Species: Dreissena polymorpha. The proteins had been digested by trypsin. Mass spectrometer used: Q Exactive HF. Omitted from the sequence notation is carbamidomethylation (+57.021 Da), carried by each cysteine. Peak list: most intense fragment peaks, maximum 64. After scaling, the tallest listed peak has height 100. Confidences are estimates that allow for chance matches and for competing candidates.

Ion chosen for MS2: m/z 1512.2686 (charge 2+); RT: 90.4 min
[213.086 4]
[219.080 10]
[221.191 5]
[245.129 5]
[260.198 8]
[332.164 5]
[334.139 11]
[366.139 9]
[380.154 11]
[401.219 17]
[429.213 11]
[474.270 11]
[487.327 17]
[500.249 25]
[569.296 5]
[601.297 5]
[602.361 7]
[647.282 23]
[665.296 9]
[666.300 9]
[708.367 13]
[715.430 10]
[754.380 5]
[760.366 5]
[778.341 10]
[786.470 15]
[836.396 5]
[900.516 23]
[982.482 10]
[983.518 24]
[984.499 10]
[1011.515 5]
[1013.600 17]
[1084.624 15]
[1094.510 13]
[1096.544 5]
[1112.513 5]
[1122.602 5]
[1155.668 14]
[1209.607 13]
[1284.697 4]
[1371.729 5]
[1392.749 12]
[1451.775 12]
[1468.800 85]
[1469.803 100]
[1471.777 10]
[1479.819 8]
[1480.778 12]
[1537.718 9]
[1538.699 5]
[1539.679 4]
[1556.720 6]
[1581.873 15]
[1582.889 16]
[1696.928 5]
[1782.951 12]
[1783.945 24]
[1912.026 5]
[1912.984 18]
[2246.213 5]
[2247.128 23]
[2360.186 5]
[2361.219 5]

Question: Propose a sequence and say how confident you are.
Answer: EFGIAM[Oxidation]IGNYESNLPSEAALNALDNILK [90%]

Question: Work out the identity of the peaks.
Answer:
260.198 → y2
487.327 → y4
602.361 → y5
715.430 → y6
786.470 → y7
900.516 → y8
1013.600 → y9
1084.624 → y10
1155.668 → y11
1284.697 → y12
1371.729 → y13
1468.800 → y14
1581.873 → y15
1782.951 → y17
1912.026 → y18
334.139 → b3
665.296 → b6
1112.513 → b10
1451.775 → y14-NH3
429.213 → b4-H2O
500.249 → b5-H2O
601.297 → b6-CH4SO
647.282 → b6-H2O
760.366 → b7-H2O
1094.510 → b10-H2O
1537.718 → b14-H2O
1538.699 → b14-NH3
219.080 → internal AM[Oxidation]
332.164 → internal IAM[Oxidation]
569.296 → internal PSEAAL
1469.803 → y14 M+1
1582.889 → y15 M+1
1783.945 → y17 M+1

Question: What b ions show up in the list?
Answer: b3, b6 and b10.

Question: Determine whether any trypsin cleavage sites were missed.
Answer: It has none.